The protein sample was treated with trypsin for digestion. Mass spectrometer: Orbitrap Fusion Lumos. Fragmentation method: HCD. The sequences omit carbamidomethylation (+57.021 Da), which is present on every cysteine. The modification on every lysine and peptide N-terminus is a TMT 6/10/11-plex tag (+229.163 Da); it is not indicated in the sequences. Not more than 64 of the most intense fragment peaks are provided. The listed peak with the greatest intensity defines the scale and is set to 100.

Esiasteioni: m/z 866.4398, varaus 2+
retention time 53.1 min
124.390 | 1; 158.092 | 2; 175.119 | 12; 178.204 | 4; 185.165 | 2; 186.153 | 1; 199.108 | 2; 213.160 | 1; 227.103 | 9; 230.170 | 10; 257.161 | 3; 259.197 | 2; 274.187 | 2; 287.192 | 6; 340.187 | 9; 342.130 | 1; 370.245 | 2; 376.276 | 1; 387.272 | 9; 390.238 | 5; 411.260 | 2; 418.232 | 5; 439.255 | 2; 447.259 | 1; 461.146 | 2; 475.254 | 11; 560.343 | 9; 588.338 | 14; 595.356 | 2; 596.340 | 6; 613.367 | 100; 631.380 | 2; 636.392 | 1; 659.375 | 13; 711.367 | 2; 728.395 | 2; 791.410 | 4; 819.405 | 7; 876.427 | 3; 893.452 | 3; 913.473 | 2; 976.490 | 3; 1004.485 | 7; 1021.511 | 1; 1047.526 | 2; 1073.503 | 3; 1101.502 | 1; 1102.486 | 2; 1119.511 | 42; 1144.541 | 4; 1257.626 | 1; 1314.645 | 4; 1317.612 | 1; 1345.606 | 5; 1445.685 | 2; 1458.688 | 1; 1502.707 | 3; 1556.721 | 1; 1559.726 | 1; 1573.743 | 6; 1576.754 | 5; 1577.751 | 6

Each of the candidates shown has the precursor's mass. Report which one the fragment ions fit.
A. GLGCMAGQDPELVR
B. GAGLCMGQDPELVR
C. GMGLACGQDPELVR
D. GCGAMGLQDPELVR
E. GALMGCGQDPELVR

GMGLACGQDPELVR, listed as C. Matched fragment ions of the b and y series: 14 for A, 15 for B, 22 for C, 12 for D and 16 for E.

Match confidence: high, 99%
Peak assignments: 158.092 y1-NH3, 175.119 y1, 185.165 int LV-CO, 199.108 int PE-CO, 213.160 int LV, 227.103 int PE, 230.170 whole tag, 257.161 y2-NH3, 259.197 a1, 274.187 y2, 287.192 b1, 340.187 int PEL, 342.130 int DPE, 370.245 y3-NH3, 387.272 y3, 390.238 a2, 418.232 b2, 439.255 int PELV, 447.259 a3, 461.146 int CGQD, 475.254 b3, 560.343 a4, 588.338 b4, 595.356 y5-H2O, 596.340 y5-NH3, 613.367 y5, 631.380 a5, 659.375 b5, 711.367 y6-NH3, 728.395 y6, 791.410 a6, 819.405 b6, 876.427 b7, 913.473 y8, 976.490 a8, 1004.485 b8, 1073.503 y9, 1101.502 b9-H2O, 1102.486 b9-NH3, 1119.511 b9, 1144.541 y10, 1257.626 y11, 1314.645 y12, 1317.612 a11, 1345.606 b11, 1445.685 y13, 1458.688 b12